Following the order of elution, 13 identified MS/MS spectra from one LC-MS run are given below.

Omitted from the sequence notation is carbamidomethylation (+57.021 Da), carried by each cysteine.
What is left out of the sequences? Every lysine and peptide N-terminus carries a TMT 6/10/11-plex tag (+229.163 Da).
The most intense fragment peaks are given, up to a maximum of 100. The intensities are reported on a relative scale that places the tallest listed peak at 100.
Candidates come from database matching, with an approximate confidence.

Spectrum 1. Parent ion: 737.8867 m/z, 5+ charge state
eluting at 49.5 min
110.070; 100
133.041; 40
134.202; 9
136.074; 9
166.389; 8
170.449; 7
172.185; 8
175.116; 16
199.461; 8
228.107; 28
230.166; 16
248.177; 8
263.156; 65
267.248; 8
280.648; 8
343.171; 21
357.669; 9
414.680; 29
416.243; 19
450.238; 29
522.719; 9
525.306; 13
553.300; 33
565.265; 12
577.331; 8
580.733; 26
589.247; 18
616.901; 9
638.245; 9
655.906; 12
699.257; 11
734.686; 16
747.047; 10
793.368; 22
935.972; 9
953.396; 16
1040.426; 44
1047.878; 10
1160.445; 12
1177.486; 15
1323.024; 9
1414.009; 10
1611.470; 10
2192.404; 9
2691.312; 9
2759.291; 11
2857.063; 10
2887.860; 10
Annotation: 175.12 is y1, 450.24 is y3, 565.27 is y4, 793.37 is y6, 953.40 is y7, 1040.43 is y8, 1177.49 is y9, 589.25 is y9++, 416.24 is b1, 553.30 is b2, 414.68 is b4++, 522.72 is b6++, 580.73 is y9-NH3++, 525.31 is a2, 110.07 is imm(H), 133.04 is imm(C(cam)), 230.17 is intact tag
What it could be: {"WHCDTDDDCGDRSDEVGCVHSCLDDQFR": "90%"}
Theoretical neutral mass: 3684.4561 Da; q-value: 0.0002

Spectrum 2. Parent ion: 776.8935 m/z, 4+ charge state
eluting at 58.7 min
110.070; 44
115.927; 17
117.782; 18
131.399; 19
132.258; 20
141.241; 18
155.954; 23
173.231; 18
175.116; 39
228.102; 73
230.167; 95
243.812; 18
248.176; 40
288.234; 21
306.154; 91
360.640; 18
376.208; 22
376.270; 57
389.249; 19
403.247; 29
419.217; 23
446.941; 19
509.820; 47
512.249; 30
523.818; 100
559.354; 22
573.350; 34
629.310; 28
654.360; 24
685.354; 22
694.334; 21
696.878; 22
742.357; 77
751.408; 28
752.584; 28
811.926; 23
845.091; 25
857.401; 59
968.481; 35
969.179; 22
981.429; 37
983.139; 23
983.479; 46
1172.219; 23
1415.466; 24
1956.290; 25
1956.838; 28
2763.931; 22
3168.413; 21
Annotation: 175.12 is y1, 306.15 is y2, 629.31 is y11++, 742.36 is y13++, 857.40 is y15++, 403.25 is b3++, 523.82 is b5++, 573.35 is b6++, 968.48 is y8-NH3, 230.17 is intact tag
What it could be: {"KMSLQVMDTEPEGQSPPRSIEMR": "90%"}
Theoretical neutral mass: 3103.5870 Da; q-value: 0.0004

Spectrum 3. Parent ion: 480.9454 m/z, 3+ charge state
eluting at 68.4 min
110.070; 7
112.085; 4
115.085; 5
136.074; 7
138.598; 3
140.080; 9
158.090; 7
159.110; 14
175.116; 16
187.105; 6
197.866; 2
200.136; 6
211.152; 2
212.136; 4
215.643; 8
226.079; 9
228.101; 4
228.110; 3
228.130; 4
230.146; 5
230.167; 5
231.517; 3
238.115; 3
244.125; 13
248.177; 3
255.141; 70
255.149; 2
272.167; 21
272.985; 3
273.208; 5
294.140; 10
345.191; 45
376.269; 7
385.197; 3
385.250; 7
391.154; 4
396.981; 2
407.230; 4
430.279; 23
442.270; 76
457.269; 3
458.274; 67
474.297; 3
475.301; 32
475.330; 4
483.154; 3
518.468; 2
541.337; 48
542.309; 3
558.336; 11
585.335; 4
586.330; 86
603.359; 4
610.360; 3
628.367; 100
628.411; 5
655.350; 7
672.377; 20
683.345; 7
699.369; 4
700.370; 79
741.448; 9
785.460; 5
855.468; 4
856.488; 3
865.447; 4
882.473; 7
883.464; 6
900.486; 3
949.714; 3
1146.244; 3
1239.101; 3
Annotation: 175.12 is y1, 272.17 is y2, 385.25 is y3, 442.27 is y4, 541.34 is y5, 628.37 is y6, 741.45 is y7, 345.19 is b1, 458.27 is b2, 586.33 is b3, 700.37 is b4, 900.49 is b6, 158.09 is y1-NH3, 255.14 is y2-NH3, 610.36 is y6-H2O, 683.35 is b4-NH3, 882.47 is b6-H2O, 883.46 is b6-NH3, 430.28 is a2, 558.34 is a3, 672.38 is a4, 159.11 is internal SV-CO, 187.11 is internal SV, 200.14 is internal NL-CO, 228.13 is internal NL, 244.13 is internal SVG, 112.09 is imm(R-NH3), 230.17 is intact tag
What it could be: {"DIQNLSVGLPR": "99%"}
Theoretical neutral mass: 1439.8299 Da; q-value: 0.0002

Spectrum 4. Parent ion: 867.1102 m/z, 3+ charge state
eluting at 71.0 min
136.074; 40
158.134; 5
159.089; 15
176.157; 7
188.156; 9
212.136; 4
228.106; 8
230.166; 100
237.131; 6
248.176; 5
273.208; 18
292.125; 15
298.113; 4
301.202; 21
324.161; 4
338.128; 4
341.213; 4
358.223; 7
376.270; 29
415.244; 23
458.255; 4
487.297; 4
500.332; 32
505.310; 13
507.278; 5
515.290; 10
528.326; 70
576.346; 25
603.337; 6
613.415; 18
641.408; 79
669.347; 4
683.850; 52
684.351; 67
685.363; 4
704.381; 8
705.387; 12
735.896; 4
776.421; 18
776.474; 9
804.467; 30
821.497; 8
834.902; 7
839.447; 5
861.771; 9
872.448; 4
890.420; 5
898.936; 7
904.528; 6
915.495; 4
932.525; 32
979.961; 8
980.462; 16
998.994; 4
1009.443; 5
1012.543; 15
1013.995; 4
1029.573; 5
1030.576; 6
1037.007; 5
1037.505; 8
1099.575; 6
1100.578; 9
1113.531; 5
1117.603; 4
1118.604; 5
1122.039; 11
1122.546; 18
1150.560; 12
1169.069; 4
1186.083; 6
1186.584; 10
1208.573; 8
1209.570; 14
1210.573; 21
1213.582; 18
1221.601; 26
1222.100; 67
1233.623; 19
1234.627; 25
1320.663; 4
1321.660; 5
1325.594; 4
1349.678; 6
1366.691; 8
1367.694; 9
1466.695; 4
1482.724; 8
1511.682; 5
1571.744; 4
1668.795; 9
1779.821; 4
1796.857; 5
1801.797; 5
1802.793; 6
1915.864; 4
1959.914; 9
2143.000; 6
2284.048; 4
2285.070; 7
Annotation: 376.27 is y1, 505.31 is y2, 576.35 is y3, 705.39 is y4, 776.42 is y5, 1029.57 is y7, 515.29 is y7++, 1366.69 is y10, 683.85 is y10++, 979.96 is y14++, 301.20 is b1, 358.22 is b2, 415.24 is b3, 528.33 is b4, 641.41 is b5, 804.47 is b6, 932.53 is b7, 1118.60 is b8, 1233.62 is b9, 1320.66 is b10, 487.30 is y2-H2O, 915.50 is y6-NH3, 458.26 is y6-NH3++, 1012.54 is y7-NH3, 1099.58 is y8-NH3, 1349.68 is y10-NH3, 1466.70 is b11-NH3, 273.21 is a1, 500.33 is a4, 613.42 is a5, 776.47 is a6, 904.53 is a7, 292.13 is internal YQ, 338.13 is internal SYS, 341.21 is internal GGLI, 136.07 is imm(Y), 159.09 is imm(W), 230.17 is intact tag, 684.35 is y10++ 13C, 980.46 is y14++ 13C, 1234.63 is b9 13C, 1321.66 is b10 13C, 1367.69 is y10 13C
What it could be: {"AGGLIYQWDSYSPRAEAEK": "99%"}
Theoretical neutral mass: 2598.3484 Da; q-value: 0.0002

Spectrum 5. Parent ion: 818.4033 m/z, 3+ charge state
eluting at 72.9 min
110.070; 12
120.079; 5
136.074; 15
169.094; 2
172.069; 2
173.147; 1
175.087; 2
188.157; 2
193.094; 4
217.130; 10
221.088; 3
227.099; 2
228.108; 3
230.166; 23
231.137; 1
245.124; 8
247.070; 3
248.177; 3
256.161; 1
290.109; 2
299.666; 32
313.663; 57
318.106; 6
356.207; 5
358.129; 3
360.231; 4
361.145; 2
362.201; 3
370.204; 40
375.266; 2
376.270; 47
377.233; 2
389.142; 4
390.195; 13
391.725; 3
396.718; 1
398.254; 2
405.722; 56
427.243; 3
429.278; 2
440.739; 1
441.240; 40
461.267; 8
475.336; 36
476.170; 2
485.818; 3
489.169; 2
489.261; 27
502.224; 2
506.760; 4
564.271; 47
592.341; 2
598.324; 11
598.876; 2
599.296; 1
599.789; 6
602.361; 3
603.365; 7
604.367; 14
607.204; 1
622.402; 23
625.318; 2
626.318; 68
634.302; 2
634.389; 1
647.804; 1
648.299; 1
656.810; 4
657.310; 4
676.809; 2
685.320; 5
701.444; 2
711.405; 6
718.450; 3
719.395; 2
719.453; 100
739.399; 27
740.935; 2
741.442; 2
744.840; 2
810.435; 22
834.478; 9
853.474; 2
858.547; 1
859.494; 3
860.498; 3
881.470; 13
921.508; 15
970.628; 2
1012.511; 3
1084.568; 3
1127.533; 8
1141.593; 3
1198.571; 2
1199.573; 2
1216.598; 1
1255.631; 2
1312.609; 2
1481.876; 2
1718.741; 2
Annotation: 376.27 is y1, 475.34 is y2, 622.40 is y3, 719.45 is y4, 360.23 is y4++, 834.48 is y5, 921.51 is y6, 1084.57 is y7, 1141.59 is y8, 1255.63 is y9, 390.20 is b1, 489.26 is b2, 626.32 is b3, 313.66 is b3++, 739.40 is b4, 370.20 is b4++, 810.44 is b5, 405.72 is b5++, 881.47 is b6, 441.24 is b6++, 1012.51 is b7, 506.76 is b7++, 1127.53 is b8, 564.27 is b8++, 1198.57 is b9, 599.79 is b9++, 1312.61 is b10, 656.81 is b10++, 685.32 is b11++, 701.44 is y4-H2O, 396.72 is b5-H2O++, 647.80 is b10-H2O++, 648.30 is b10-NH3++, 676.81 is b11-NH3++, 362.20 is a1, 598.32 is a3, 711.41 is a4, 853.47 is a6, 172.07 is internal NG, 193.09 is internal GY-CO, 217.13 is internal PF-CO, 221.09 is internal GY, 245.12 is internal PF, 247.07 is internal MD, 256.16 is internal LAA, 318.11 is internal AMD, 358.13 is internal DANG, 389.14 is internal AAMD, 110.07 is imm(H), 120.08 is imm(F), 136.07 is imm(Y), 230.17 is intact tag, 657.31 is b10++ 13C, 1199.57 is b9 13C
What it could be: {"CVHLAAMDANGYSDPFVK": "99%"}
Theoretical neutral mass: 2452.2285 Da; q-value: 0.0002

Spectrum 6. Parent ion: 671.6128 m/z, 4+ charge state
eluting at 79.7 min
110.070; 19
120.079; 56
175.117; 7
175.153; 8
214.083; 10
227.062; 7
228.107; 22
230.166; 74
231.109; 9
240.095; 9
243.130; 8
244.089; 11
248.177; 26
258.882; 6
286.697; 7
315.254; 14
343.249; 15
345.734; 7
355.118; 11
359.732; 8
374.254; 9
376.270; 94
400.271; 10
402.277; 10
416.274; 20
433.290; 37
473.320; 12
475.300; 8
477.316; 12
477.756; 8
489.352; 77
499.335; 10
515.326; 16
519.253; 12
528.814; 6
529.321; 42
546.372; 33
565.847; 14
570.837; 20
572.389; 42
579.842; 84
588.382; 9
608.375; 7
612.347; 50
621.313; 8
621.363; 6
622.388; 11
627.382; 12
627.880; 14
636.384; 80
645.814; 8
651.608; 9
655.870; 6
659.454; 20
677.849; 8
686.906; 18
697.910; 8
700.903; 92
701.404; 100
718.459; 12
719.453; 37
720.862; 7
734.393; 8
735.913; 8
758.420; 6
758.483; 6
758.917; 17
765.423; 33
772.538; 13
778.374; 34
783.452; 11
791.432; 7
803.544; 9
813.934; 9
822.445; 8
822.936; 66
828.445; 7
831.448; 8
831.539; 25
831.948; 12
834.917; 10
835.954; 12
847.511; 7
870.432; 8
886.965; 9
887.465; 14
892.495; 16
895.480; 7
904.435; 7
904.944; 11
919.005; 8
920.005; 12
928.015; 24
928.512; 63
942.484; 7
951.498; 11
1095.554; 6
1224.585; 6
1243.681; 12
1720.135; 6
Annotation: 376.27 is y1, 489.35 is y2, 636.38 is y3, 783.45 is y4, 718.46 is b2, 359.73 is b2++, 831.54 is b3, 416.27 is b3++, 529.32 is b5++, 579.84 is b6++, 700.90 is b8++, 765.42 is b9++, 822.94 is b10++, 886.97 is b11++, 572.39 is y3-CH4SO, 719.45 is y4-CH4SO, 847.51 is y5-CH4SO, 570.84 is b6-H2O++, 627.38 is b7-H2O++, 813.93 is b10-H2O++, 942.48 is b12-NH3++, 803.54 is a3, 120.08 is imm(F), 230.17 is intact tag, 627.88 is b7-H2O++ 13C, 701.40 is b8++ 13C, 887.47 is b11++ 13C
What it could be: {"MKIPETLEEDQQFM[Oxidation]LK": "99%"}
Theoretical neutral mass: 2682.4581 Da; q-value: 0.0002

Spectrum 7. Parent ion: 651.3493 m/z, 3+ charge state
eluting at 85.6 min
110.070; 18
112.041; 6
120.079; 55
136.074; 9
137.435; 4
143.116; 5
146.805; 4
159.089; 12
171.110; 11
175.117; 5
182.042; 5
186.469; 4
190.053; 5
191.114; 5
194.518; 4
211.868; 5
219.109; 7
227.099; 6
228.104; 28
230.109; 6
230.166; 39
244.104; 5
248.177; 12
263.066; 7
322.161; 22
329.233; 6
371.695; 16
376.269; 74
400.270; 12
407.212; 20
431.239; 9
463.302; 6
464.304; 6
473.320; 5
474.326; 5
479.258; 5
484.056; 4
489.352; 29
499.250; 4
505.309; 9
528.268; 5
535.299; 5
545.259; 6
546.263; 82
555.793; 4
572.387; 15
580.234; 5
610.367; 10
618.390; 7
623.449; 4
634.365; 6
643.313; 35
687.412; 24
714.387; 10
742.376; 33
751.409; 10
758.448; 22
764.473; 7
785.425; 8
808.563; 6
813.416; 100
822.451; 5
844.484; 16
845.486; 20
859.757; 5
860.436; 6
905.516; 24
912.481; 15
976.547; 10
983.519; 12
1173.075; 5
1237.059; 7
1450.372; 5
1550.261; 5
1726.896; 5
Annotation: 376.27 is y1, 489.35 is y2, 751.41 is y4, 822.45 is y5, 431.24 is b2, 546.26 is b3, 643.31 is b4, 742.38 is b5, 813.42 is b6, 912.48 is b7, 983.52 is b8, 572.39 is y3-CH4SO, 687.41 is y4-CH4SO, 758.45 is y5-CH4SO, 905.52 is y6-CH4SO, 976.55 is y7-CH4SO, 714.39 is a5, 785.43 is a6, 143.12 is internal VA-CO, 171.11 is internal VA, 191.11 is internal AF-CO, 219.11 is internal AF, 263.07 is internal DM[Oxidation], 120.08 is imm(F), 230.17 is intact tag
What it could be: {"SNDPVAVAFADM[Oxidation]LK": "99%"}
Theoretical neutral mass: 1951.0490 Da; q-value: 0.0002

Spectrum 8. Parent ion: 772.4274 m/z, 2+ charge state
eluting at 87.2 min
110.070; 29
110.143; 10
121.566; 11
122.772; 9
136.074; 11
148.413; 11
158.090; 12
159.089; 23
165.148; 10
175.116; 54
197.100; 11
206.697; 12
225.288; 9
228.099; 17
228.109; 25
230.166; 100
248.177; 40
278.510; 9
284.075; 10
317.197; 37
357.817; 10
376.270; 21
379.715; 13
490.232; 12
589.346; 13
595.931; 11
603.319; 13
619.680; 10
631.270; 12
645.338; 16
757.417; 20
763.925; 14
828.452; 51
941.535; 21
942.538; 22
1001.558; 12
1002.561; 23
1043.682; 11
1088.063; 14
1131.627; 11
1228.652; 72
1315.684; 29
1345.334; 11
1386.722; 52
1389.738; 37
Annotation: 175.12 is y1, 490.23 is y3, 603.32 is y4, 1001.56 is y8, 317.20 is b1, 757.42 is b5, 828.45 is b6, 941.54 is b7, 158.09 is y1-NH3, 159.09 is imm(W), 230.17 is intact tag, 942.54 is b7 13C
What it could be: {"SPETIALIWER": "99%"}
Theoretical neutral mass: 1542.8609 Da; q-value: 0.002

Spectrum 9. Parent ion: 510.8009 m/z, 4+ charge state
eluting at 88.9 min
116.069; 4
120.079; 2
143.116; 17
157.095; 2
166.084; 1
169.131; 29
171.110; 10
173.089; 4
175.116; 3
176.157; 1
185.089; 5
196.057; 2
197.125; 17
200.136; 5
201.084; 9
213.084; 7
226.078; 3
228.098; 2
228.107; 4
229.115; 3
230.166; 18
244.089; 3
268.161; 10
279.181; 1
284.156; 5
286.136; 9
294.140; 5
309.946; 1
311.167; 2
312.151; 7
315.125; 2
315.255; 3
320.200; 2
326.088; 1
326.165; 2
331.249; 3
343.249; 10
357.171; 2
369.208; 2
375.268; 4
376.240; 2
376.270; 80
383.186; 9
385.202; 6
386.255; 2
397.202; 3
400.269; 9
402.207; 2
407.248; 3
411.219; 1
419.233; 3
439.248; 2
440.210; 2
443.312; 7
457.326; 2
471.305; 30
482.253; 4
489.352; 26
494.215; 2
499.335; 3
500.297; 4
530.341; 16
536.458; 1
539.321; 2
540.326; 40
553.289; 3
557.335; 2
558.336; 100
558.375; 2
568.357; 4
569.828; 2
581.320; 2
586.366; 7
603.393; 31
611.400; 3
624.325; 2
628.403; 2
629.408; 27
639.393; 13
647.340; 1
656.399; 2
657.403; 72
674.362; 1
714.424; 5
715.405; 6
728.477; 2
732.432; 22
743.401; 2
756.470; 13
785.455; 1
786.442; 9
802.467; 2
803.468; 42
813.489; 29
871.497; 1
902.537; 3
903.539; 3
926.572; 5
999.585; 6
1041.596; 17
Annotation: 376.27 is y1, 489.35 is y2, 603.39 is y3, 732.43 is y4, 803.47 is y5, 902.54 is y6, 999.59 is y7, 500.30 is y7++, 343.25 is b1, 400.27 is b2, 471.31 is b3, 558.34 is b4, 657.40 is b5, 756.47 is b6, 813.49 is b7, 926.57 is b8, 1041.60 is b9, 586.37 is y3-NH3, 714.42 is y4-H2O, 715.41 is y4-NH3, 786.44 is y5-NH3, 540.33 is b4-H2O, 639.39 is b5-H2O, 315.26 is a1, 443.31 is a3, 530.34 is a4, 629.41 is a5, 728.48 is a6, 143.12 is internal GI-CO, 157.10 is internal VG, 169.13 is internal PV-CO, 171.11 is internal GI, 173.09 is internal AE-CO, 185.09 is internal DP-CO, 197.13 is internal PV, 201.08 is internal AE, 213.08 is internal DP, 226.08 is internal EN-H2O, 229.12 is internal ID, 244.09 is internal EN, 268.16 is internal PVA, 286.14 is internal GID, 312.15 is internal DPV, 315.13 is internal AEN, 326.17 is internal IDP, 357.17 is internal ENI, 383.19 is internal GIDP, 385.20 is internal VGID, 397.20 is internal PVAE, 624.33 is internal PVAENI, 230.17 is intact tag, 903.54 is y6 13C
What it could be: {"LGASVVGIDPVAENIK": "99%"}
Theoretical neutral mass: 2039.2032 Da; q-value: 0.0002

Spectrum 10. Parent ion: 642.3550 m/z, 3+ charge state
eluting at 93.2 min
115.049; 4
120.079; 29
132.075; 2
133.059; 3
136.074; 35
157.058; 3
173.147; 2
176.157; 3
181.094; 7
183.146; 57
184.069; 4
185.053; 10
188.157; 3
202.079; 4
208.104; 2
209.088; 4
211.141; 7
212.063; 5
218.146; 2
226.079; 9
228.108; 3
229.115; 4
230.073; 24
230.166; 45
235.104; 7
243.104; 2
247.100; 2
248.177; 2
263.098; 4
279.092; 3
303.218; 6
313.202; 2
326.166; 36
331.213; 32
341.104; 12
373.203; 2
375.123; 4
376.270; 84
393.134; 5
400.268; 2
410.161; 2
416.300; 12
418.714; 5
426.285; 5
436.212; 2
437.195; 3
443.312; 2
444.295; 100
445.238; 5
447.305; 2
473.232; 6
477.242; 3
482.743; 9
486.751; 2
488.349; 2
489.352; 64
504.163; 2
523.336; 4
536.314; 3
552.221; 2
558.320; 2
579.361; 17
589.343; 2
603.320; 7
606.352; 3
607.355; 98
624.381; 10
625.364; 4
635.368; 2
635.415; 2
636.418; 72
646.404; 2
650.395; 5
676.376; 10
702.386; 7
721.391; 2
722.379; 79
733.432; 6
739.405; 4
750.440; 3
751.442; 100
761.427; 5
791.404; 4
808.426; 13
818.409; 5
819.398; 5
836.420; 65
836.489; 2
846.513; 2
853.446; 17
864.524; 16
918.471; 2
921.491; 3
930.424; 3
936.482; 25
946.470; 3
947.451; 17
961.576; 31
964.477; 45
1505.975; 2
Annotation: 376.27 is y1, 523.34 is y2, 636.42 is y3, 751.44 is y4, 558.32 is y7++, 331.21 is b1, 733.43 is y4-H2O, 303.22 is a1, 120.08 is imm(F), 230.17 is intact tag
What it could be: {"THADRLHNDLFK": "95%"}
Theoretical neutral mass: 1924.0685 Da; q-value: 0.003

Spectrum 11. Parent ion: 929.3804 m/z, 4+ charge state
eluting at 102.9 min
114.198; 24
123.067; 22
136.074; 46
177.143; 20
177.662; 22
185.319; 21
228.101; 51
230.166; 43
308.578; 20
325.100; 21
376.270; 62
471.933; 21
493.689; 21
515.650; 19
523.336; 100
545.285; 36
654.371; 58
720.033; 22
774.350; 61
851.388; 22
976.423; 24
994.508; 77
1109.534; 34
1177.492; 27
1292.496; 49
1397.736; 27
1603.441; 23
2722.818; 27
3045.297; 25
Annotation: 376.27 is y1, 523.34 is y2, 654.37 is y3, 994.51 is y6, 1109.53 is y7, 545.29 is b2, 774.35 is b5, 1292.50 is b10, 136.07 is imm(Y), 230.17 is intact tag
What it could be: {"WEGGDSNSDDYDLESDM[Oxidation]SNGWDPNEMFK": "90%"}
Theoretical neutral mass: 3713.5452 Da; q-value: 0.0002

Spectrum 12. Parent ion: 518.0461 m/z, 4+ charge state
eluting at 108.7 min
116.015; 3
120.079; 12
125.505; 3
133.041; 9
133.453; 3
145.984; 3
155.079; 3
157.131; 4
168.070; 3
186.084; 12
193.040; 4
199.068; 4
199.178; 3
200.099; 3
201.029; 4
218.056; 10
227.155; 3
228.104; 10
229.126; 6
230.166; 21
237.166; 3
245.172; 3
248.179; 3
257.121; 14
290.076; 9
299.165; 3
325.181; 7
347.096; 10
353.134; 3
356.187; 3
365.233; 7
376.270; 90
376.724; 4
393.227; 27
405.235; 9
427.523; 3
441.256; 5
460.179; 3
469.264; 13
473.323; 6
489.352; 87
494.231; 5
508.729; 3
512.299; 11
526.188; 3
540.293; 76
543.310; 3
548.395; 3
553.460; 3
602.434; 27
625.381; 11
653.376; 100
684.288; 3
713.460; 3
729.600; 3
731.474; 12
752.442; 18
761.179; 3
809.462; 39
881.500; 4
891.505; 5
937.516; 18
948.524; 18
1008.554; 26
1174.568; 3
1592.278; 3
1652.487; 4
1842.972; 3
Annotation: 376.27 is y1, 489.35 is y2, 602.43 is y3, 731.47 is y4, 891.51 is y5, 948.52 is y6, 393.23 is b1, 540.29 is b2, 653.38 is b3, 752.44 is b4, 809.46 is b5, 937.52 is b7, 1008.55 is b8, 713.46 is y4-H2O, 365.23 is a1, 512.30 is a2, 625.38 is a3, 186.08 is internal GAG, 200.10 is internal AGA, 218.06 is internal GC, 257.12 is internal GAGA, 290.08 is internal CE, 299.17 is internal GAIG, 347.10 is internal GCE, 460.18 is internal IGCE, 120.08 is imm(F), 133.04 is imm(C(cam)), 230.17 is intact tag
What it could be: {"YFLVGAGAIGCELLK": "99%"}
Theoretical neutral mass: 2068.1797 Da; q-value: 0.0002

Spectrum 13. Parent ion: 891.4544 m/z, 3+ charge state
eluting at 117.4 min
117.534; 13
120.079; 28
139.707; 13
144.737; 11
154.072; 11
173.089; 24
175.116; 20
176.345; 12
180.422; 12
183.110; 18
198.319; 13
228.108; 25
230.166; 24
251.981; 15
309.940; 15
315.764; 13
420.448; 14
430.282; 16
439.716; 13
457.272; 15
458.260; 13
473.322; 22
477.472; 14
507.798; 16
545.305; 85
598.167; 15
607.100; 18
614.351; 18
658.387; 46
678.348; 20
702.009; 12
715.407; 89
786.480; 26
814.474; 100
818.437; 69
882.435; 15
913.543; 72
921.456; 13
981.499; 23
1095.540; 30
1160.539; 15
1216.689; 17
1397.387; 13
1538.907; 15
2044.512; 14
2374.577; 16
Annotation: 175.12 is y1, 678.35 is y6, 882.44 is y8, 430.28 is b2, 545.31 is b3, 658.39 is b4, 715.41 is b5, 814.47 is b6, 913.54 is b7, 614.35 is y6-CH4SO, 818.44 is y8-CH4SO, 981.50 is y9-CH4SO, 1095.54 is y10-CH4SO, 786.48 is a6, 173.09 is internal TA, 120.08 is imm(F), 230.17 is intact tag
What it could be: {"TVDIGVVTAEDALNYGFSGVM[Oxidation]LR": "90%"}
Theoretical neutral mass: 2671.3730 Da; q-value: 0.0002

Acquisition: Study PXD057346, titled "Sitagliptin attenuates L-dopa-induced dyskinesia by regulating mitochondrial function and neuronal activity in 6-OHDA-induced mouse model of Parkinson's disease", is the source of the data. The biological source of the sample is Mus musculus. Sample details: run type: fraction series; material: striatum; mixed conditions: vehicle + L-dopa and sitagliptin + L-dopa; fraction: fraction 05. Digested with trypsin. Instrument: Orbitrap Exploris 240 (fragmentation by HCD).